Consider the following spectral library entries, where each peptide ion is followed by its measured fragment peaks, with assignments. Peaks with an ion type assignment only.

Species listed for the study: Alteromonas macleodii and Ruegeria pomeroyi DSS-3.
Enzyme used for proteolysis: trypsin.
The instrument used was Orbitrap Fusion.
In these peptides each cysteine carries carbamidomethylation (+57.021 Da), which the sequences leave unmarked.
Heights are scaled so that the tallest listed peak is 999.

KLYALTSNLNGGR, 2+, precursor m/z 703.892
Masse 158.092 Int. 71 <y1-NH3>
Masse 171.076 Int. 55 <int. TS-H2O>
Masse 175.119 Int. 306 <y1>
Masse 185.128 Int. 65 <int. AL>
Masse 189.086 Int. 94 <int. TS>
Masse 214.191 Int. 86 <a2>
Masse 224.175 Int. 162 <b2-H2O>
Masse 225.160 Int. 86 <b2-NH3>
Masse 235.108 Int. 83 <int. YA>
Masse 242.186 Int. 160 <b2>
Masse 249.160 Int. 171 <int. LY-CO>
Masse 277.154 Int. 120 <int. LY>
Masse 289.161 Int. 63 <y3>
Masse 348.192 Int. 106 <int. LYA>
Masse 377.254 Int. 65 <a3>
Masse 387.237 Int. 139 <b3-H2O>
Masse 403.204 Int. 72 <y4>
Masse 405.251 Int. 120 <b3>
Masse 448.293 Int. 53 <a4>
Masse 476.285 Int. 133 <b4>
Masse 516.290 Int. 65 <y5>
Masse 561.375 Int. 71 <a5>
Masse 589.374 Int. 102 <b5>
Masse 630.327 Int. 98 <y6>
Masse 695.382 Int. 93 <p-NH3^2+>
Masse 717.362 Int. 323 <y7>
Masse 800.407 Int. 49 <y8-H2O>
Masse 818.411 Int. 784 <y8>
Masse 931.496 Int. 534 <y9>
Masse 1002.533 Int. 575 <y10>
Masse 1148.575 Int. 80 <y11-NH3>
Masse 1165.595 Int. 999 <y11>
Masse 1278.680 Int. 368 <y12>
How sure: 99%

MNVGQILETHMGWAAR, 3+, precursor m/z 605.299
Masse 158.092 Int. 92 <y1-NH3>
Masse 159.092 Int. 999 <imm(W)>
Masse 175.119 Int. 620 <y1>
Masse 229.064 Int. 175 <b2-NH3>
Masse 246.090 Int. 725 <b2>
Masse 285.156 Int. 152 <int. VGQ>
Masse 299.171 Int. 191 <int. GQI>
Masse 317.193 Int. 88 <y3>
Masse 414.700 Int. 114 <y7^2+>
Masse 465.224 Int. 108 <y8^2+>
Masse 529.744 Int. 66 <y9^2+>
Masse 560.294 Int. 332 <y5>
Masse 586.285 Int. 178 <y10^2+>
Masse 642.827 Int. 103 <y11^2+>
Masse 643.328 Int. 109 <b6>
Masse 691.333 Int. 299 <y6>
Masse 698.349 Int. 69 <y12-NH3^2+>
Masse 735.368 Int. 191 <y13^2+>
Masse 828.391 Int. 262 <y7>
Masse 929.436 Int. 353 <y8>
Masse 1058.481 Int. 329 <y9>
Masse 1171.566 Int. 368 <y10>
Masse 1284.655 Int. 106 <y11>
How sure: 99%

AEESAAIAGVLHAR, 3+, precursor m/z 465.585
Masse 157.133 Int. 288 <int. AI-CO>
Masse 158.092 Int. 71 <y1-NH3>
Masse 159.076 Int. 160 <int. SA>
Masse 173.092 Int. 779 <a2>
Masse 175.119 Int. 329 <y1>
Masse 185.128 Int. 144 <int. AI>
Masse 201.087 Int. 517 <b2>
Masse 228.134 Int. 57 <int. AGV>
Masse 230.113 Int. 218 <int. SAA>
Masse 246.156 Int. 100 <y2>
Masse 256.165 Int. 69 <int. AAI>
Masse 270.108 Int. 201 <int. ESA-H2O>
Masse 288.118 Int. 117 <int. ESA>
Masse 326.698 Int. 69 <y6^2+>
Masse 359.155 Int. 116 <int. ESAA>
Masse 362.215 Int. 186 <y7^2+>
Masse 366.187 Int. 74 <y3-NH3>
Masse 383.216 Int. 228 <y3>
Masse 399.150 Int. 68 <b4-H2O>
Masse 418.758 Int. 61 <y8^2+>
Masse 496.299 Int. 329 <y4>
Masse 595.368 Int. 73 <y5>
Masse 652.390 Int. 640 <y6>
Masse 723.425 Int. 999 <y7>
Masse 836.509 Int. 269 <y8>
Masse 907.547 Int. 129 <y9>
How sure: 99%

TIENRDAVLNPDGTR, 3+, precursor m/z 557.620
Masse 158.092 Int. 73 <y1-NH3>
Masse 175.119 Int. 306 <y1>
Masse 185.164 Int. 207 <int. VL-CO>
Masse 187.144 Int. 865 <a2>
Masse 213.159 Int. 85 <int. VL>
Masse 215.139 Int. 115 <b2>
Masse 228.134 Int. 66 <int. LN>
Masse 270.107 Int. 74 <int. PDG>
Masse 273.137 Int. 308 <y5^2+>
Masse 333.187 Int. 838 <y3>
Masse 431.189 Int. 63 <y4-NH3>
Masse 436.234 Int. 74 <y8^2+>
Masse 448.215 Int. 211 <y4>
Masse 515.220 Int. 56 <int. ENRD>
Masse 528.240 Int. 66 <y5-NH3>
Masse 545.267 Int. 999 <y5>
Masse 642.284 Int. 65 <y6-NH3>
Masse 659.310 Int. 326 <y6>
Masse 664.338 Int. 86 <y12^2+>
Masse 720.348 Int. 125 <y13-NH3^2+>
Masse 728.860 Int. 429 <y13^2+>
Masse 772.393 Int. 274 <y7>
Masse 800.393 Int. 458 <b7>
Masse 871.462 Int. 276 <y8>
Masse 899.456 Int. 590 <b8>
Masse 924.489 Int. 57 <y9-H2O>
Masse 984.549 Int. 82 <a9>
Masse 1012.541 Int. 144 <b9>
Masse 1126.578 Int. 100 <b10>
How sure: 99%

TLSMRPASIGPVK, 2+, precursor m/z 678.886
Masse 187.144 Int. 683 <a2>
Masse 215.137 Int. 217 <b2>
Masse 302.172 Int. 85 <b3>
Masse 343.233 Int. 303 <y3>
Masse 400.254 Int. 510 <y4>
Masse 507.772 Int. 93 <b10^2+>
Masse 513.337 Int. 109 <y5>
Masse 589.310 Int. 181 <b5>
Masse 768.463 Int. 184 <y8>
Masse 844.436 Int. 214 <b8>
Masse 929.521 Int. 351 <a9>
Masse 957.516 Int. 279 <b9>
Masse 1014.539 Int. 999 <b10>
Masse 1125.621 Int. 101 <y11-NH3>
Masse 1182.665 Int. 455 <a12>
Masse 1210.662 Int. 275 <b12>
How sure: 99%

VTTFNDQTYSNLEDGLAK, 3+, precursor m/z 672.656
Masse 173.128 Int. 551 <a2>
Masse 183.113 Int. 361 <b2-H2O>
Masse 200.139 Int. 345 <y2-H2O>
Masse 201.123 Int. 718 <b2>
Masse 218.150 Int. 487 <y2>
Masse 284.160 Int. 311 <b3-H2O>
Masse 388.255 Int. 769 <y4>
Masse 503.282 Int. 589 <y5>
Masse 614.313 Int. 250 <y6-H2O>
Masse 632.325 Int. 913 <y6>
Masse 745.408 Int. 517 <y7>
Masse 859.452 Int. 433 <y8>
Masse 929.453 Int. 301 <y9-NH3>
Masse 946.483 Int. 999 <y9>
Masse 1109.548 Int. 309 <y10>
How sure: 99%